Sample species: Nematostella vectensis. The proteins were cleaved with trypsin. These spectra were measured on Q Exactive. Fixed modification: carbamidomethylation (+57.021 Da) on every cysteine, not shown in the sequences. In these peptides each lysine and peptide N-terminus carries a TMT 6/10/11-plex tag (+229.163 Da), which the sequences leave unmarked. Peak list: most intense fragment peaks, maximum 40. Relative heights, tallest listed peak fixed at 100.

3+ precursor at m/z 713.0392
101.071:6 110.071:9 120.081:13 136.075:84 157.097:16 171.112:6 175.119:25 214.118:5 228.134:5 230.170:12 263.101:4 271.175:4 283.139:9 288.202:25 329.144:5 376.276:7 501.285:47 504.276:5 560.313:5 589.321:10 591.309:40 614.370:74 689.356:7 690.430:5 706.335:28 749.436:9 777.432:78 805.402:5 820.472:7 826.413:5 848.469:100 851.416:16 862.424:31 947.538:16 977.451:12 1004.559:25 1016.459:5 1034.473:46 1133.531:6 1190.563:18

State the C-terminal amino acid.
R, that is, arginine.

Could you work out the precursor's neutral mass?
M = (m/z − 1.00728) × 3 = 2136.096 Da.

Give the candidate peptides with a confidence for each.
- GVDIYAVGVGDGVDSSELR, 99%

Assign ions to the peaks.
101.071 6 none
110.071 9 none
120.081 13 none
136.075 84 immonium Y
157.097 16 internal-VG
171.112 6 internal-AV
175.119 25 y1
214.118 5 internal-GVG
228.134 5 internal-AVG
230.170 12 tag ion
263.101 4 none
271.175 4 y2-NH3
283.139 9 none
288.202 25 y2
329.144 5 internal-GVGD
376.276 7 none
501.285 47 b3
504.276 5 y4
560.313 5 none
589.321 10 none
591.309 40 y5
614.370 74 b4
689.356 7 none
690.430 5 none
706.335 28 y6
749.436 9 a5
777.432 78 b5
805.402 5 y7
820.472 7 a6
826.413 5 none
848.469 100 b6
851.416 16 none
862.424 31 y8
947.538 16 b7
977.451 12 y9
1004.559 25 b8
1016.459 5 y10-H2O
1034.473 46 y10
1133.531 6 y11
1190.563 18 y12